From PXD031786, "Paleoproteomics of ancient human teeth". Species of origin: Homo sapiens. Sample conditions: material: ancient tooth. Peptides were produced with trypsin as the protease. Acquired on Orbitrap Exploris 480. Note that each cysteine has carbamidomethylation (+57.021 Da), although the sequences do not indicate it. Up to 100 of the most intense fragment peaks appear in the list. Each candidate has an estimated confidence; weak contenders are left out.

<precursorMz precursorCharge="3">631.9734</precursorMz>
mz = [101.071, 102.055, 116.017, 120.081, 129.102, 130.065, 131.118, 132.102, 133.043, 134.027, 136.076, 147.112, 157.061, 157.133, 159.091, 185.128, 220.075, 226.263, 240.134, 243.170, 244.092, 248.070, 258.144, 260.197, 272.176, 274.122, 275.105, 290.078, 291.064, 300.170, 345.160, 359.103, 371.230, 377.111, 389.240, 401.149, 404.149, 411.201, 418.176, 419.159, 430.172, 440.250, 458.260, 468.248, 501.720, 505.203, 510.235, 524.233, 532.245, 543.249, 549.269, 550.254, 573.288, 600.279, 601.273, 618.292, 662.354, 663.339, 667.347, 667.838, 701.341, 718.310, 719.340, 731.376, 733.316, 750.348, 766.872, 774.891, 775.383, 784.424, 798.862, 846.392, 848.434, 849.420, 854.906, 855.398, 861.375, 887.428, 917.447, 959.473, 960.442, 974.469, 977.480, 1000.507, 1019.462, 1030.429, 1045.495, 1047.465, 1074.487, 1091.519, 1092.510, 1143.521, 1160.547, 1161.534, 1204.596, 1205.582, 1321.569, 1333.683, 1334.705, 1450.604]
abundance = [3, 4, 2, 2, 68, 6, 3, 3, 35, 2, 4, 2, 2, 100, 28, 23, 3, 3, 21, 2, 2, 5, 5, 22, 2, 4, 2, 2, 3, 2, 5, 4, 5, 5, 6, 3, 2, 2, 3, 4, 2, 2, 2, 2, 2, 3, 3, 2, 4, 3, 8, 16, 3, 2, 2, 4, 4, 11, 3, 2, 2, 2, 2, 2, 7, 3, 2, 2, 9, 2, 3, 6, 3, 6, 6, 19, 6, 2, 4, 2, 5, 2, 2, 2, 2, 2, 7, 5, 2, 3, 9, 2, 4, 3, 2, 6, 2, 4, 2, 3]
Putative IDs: not identified